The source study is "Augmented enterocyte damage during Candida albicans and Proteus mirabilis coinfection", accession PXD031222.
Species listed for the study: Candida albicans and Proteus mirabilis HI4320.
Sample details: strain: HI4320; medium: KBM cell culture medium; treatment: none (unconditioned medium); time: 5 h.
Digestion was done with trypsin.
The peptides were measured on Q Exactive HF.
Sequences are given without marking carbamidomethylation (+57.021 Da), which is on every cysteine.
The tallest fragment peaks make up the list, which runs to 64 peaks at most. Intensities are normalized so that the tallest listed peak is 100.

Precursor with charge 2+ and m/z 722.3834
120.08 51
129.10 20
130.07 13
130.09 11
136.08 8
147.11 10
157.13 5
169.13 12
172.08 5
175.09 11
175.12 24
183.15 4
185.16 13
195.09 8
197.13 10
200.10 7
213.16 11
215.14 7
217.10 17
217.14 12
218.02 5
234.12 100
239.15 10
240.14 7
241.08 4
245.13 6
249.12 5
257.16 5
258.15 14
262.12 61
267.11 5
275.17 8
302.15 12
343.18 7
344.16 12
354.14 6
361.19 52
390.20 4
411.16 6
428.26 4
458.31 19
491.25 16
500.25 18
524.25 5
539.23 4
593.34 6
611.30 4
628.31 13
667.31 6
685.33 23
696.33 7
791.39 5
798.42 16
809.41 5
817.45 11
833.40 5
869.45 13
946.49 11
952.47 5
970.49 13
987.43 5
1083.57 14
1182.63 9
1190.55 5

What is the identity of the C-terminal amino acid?
The residue is lysine (K).

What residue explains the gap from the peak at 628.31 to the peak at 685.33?
A residue mass of 57.02, that of glycine (G), matches the observed gap of 57.02.

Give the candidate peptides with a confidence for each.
{"NFVLTALGHTDQK": "high, 99%"}

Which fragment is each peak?
mz,ion
120.08,Imm-F
129.10,y1-H2O+
130.09,y1-NH3+
147.11,y1+
185.16,VL-CO internal
195.09,GH internal
197.13,LT-H2O internal
213.16,VL internal
215.14,LT internal
234.12,a2+
257.16,y2-H2O+
258.15,y2-NH3+
262.12,b2+
275.17,y2+
343.18,b3-H2O+
344.16,b3-NH3+
354.14,HTD internal
361.19,b3+
390.20,y3+
411.16,GHTD internal
491.25,y4+
628.31,y5+
667.31,y6-H2O+
685.33,y6+
798.42,y7+
869.45,y8+
952.47,y9-H2O+
970.49,y9+
1083.57,y10+
1182.63,y11+